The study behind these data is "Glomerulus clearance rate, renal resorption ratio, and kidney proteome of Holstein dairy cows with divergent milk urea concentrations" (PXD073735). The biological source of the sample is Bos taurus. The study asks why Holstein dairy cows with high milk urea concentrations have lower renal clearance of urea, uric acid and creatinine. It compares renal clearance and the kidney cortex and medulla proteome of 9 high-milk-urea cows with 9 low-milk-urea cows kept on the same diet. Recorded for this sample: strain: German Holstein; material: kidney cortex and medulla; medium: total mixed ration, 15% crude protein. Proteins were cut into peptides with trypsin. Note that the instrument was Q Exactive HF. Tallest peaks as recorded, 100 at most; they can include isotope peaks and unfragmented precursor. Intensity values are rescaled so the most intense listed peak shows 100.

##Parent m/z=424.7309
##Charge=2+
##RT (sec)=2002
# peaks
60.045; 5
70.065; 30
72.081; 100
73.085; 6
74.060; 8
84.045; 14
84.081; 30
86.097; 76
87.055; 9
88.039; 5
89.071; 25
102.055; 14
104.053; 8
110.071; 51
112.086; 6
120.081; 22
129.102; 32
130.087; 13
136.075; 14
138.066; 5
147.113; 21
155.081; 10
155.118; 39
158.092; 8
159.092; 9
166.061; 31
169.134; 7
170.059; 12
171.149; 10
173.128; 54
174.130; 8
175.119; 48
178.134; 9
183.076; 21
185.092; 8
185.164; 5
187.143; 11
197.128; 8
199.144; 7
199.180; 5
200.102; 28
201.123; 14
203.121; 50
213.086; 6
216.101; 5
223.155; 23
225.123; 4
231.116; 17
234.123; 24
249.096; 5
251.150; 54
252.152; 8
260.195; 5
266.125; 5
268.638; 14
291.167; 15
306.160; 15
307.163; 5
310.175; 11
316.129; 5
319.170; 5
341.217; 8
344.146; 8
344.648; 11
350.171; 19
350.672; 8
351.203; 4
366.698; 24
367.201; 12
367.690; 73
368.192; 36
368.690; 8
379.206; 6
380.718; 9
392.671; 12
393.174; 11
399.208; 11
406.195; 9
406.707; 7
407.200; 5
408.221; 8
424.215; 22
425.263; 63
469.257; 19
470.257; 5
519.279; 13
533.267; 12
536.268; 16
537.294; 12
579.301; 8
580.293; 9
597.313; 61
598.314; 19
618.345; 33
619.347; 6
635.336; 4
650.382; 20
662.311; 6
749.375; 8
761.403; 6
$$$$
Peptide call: VMVLDSGK (confidence 0.99)
Molecular formula: C36H65N9O12S | Precursor error: -0.1 ppm | Share of listed intensity explained: 25% | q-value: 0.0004 | From protein: Multidrug resistance-associated protein 1 (ABCC2, A0A3Q1NLJ8) | Order taken from the database: V1-M2, S6-G7
Fragment ions: [(60.045, "Imm-S"), (72.081, "Imm-V"), (73.085, "Imm-V iso1"), (84.081, "Imm-K-NH3"), (86.097, "Imm-L/I"), (88.039, "Imm-D"), (104.053, "Imm-M"), (129.102, "y1-H2O"), (130.087, "y1-NH3"), (147.113, "y1"), (203.121, "a2"), (231.116, "b2"), (291.167, "y3"), (406.195, "y4"), (407.200, "y4 iso1"), (519.279, "y5"), (618.345, "y6"), (619.347, "y6 iso1")]